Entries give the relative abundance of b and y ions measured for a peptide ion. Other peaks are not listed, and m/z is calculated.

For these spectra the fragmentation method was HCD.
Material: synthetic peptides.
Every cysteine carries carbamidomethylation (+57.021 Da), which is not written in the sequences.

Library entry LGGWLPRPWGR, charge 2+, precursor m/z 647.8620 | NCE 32
```text
171.1128(162) b2+
175.1190(703) y1+
228.1343(216) b3+
232.1404(135) y2+
384.7168(514) y6++
414.2136(1000) b4+
441.2589(216) y7++
515.2725(811) y4+
527.2977(351) b5+
534.2985(162) y8++
562.8093(216) y9++
591.3199(270) y10++
671.3736(27) y5+
768.4264(351) y6+
780.4515(324) b7+
881.5104(81) y7+
1063.5836(54) b9+
1120.6051(351) b10+
1181.6327(27) y10+
```

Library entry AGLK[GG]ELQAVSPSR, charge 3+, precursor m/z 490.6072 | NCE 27
```text
129.0659(40) b2+
175.1190(30) y1+
180.1055(60) y3++
223.6215(70) y4++
242.1499(70) b3+
262.1510(10) y2+
273.1557(20) y5++
307.1689(20) b5++
359.2037(330) y3+
427.7402(120) b7++
446.2358(1000) y4+
463.2587(80) b8++
484.2878(60) b4+
545.3042(550) y5+
556.3090(40) b10++
613.3304(260) b5+
614.8359(60) y10++
616.3413(790) y6+
671.3779(20) y11++
699.8886(10) y12++
726.4145(240) b6+
744.3999(130) y7+
854.4730(110) b7+
857.4839(20) y8+
925.5101(210) b8+
986.5266(10) y9+
1024.5786(10) b9+
```

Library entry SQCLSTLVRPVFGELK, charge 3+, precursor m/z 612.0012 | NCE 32
```text
147.1128(210) y1+
216.0979(440) b2+
260.1969(300) y2+
376.1285(130) b3+
446.2609(50) y4+
473.2794(30) y8++
489.2126(30) b4+
522.8137(30) y9++
579.3557(40) y10++
593.3293(80) y5+
629.8795(160) y11++
673.3956(550) y12++
729.9376(410) y13++
789.4505(90) y7+
809.9529(1000) y14++
945.5516(60) y8+
1044.6200(90) y9+
1157.7041(40) y10+
1258.7518(40) y11+
1345.7838(120) y12+
```

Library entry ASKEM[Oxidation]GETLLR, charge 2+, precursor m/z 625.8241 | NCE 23
```text
175.1190(160) y1+
287.1714(150) b3+
288.2030(60) y2+
401.2871(50) y3+
416.2140(250) b4+
502.3347(170) y4+
546.7896(1000) y9++
563.2494(140) b5+
590.3055(410) y10++
620.2708(40) b6+
631.3774(50) y5+
688.3988(370) y6+
749.3134(90) b7+
835.4342(490) y7+
850.3611(30) b8+
963.4452(70) b9+
964.4768(700) y8+
1076.5293(100) b10+
1092.5718(40) y9+
```

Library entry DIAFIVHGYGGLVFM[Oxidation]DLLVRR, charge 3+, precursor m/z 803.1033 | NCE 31
```text
175.1190(250) y1+
229.1183(550) b2+
300.1554(1000) b3+
328.7319(210) y5++
331.2201(20) y2+
386.2454(20) y6++
447.2238(600) b4+
560.3079(210) b5+
656.4566(190) y5+
659.3763(60) b6+
696.3950(70) y12++
777.9267(60) y13++
796.4352(50) b7+
806.4374(520) y14++
853.4567(20) b8+
874.9669(610) y15++
924.5011(430) y16++
981.0431(180) y17++
1054.5773(120) y18++
1090.0958(80) y19++
1130.5629(20) b11+
1243.6470(20) b12+
```

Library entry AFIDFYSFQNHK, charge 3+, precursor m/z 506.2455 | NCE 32
```text
147.1128(60) y1+
219.1128(520) b2+
284.1717(170) y2+
332.1969(20) b3+
337.1745(30) y5++
380.6905(110) y6++
398.2146(180) y3+
447.2238(20) b4+
462.2221(340) y7++
526.2732(160) y4+
535.7563(340) y8++
593.2698(490) y9++
649.8118(230) y10++
673.3416(330) y5+
723.3461(30) y11++
760.3737(1000) y6+
923.4370(540) y7+
1070.5054(180) y8+
1185.5323(220) y9+
```